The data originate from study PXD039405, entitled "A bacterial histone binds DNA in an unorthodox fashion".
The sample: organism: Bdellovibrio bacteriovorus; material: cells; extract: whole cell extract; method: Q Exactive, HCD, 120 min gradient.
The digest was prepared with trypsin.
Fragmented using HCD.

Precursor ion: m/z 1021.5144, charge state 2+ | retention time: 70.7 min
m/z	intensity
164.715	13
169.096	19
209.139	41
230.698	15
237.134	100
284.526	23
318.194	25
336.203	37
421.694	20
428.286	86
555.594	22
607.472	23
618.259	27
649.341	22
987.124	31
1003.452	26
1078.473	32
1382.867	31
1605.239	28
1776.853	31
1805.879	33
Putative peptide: HVVVSNASC(+57.02)TTNC(+57.02)LAPLAK
Estimated probability: 0.60
Alternatives: n/a
Observed mass: 2041.014 Da
Annotation: int. AP = 169.10 | a2 = 209.14 | b2 = 237.13 | b3-H2O = 318.19 | b3 = 336.20 | y4 = 428.29 | y17 = 1805.88